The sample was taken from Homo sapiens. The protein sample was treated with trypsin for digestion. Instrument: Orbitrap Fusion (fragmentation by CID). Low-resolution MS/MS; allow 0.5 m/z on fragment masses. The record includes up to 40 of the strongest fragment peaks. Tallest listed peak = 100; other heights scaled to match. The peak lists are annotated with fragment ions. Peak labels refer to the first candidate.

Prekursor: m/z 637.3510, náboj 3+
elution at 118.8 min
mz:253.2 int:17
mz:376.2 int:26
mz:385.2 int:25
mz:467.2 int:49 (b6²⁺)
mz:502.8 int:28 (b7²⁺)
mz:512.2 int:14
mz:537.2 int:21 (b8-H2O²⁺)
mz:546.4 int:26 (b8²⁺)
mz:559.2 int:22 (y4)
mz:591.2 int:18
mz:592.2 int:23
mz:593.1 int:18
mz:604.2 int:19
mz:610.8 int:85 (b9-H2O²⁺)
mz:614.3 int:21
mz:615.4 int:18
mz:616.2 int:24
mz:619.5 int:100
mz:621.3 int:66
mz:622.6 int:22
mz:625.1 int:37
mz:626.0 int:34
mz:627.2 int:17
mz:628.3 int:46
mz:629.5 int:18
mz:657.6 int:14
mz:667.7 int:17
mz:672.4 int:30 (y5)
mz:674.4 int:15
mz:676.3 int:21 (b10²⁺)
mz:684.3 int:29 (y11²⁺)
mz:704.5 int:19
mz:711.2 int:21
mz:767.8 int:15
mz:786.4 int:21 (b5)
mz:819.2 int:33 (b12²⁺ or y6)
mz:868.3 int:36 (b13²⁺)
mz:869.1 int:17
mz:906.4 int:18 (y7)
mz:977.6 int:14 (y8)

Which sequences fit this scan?
[TMT6plex]-SLNNQFASFIDK[Acetyl]VR
Chance of being right: 0.99
Could also be: none

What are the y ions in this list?
y4, y5, y7, y8 and y11.

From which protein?
Keratin, type II cytoskeletal 1 (KRT1, P04264), residues 186 to 199.